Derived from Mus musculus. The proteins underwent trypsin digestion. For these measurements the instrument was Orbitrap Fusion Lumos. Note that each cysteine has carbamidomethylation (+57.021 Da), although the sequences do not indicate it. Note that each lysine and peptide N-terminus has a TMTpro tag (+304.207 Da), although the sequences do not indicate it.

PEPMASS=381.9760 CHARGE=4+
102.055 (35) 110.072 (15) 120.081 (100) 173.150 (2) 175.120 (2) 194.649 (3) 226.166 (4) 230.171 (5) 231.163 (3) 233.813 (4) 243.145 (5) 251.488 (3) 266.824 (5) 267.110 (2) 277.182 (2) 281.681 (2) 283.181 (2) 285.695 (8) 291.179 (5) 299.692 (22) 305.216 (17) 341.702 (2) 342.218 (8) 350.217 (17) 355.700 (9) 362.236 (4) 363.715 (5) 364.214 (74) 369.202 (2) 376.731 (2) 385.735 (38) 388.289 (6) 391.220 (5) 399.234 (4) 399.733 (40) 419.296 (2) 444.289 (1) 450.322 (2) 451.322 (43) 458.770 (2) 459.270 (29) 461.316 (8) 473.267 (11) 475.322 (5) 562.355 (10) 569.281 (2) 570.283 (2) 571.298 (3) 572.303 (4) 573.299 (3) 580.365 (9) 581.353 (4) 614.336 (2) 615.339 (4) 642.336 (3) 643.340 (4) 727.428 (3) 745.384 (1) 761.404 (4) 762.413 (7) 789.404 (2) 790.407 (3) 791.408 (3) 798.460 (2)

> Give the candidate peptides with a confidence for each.
  RHEAFEK [confident, 99%]

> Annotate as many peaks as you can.
immonium F: 120.081
b(3)^2: 364.214
y(1): 451.322
b(4)^2: 399.733
immonium E: 102.055
b(2)^2: 299.692
intact tag: 305.216
immonium H: 110.072
b(5)^2: 473.267
y(2)-H2O: 562.355
y(2): 580.365
b(3)-NH3^2: 355.700
b(1): 461.316
b(2)-NH3^2: 291.179
b(4)^3: 266.824
b(3)^3: 243.145
b(4)-NH3^2: 391.220
y(1)^2: 226.166
b(2)-NH3: 581.353
b(1)^2: 231.163
b(4): 798.460
y(2)-H2O^2: 281.681
HE internal: 267.110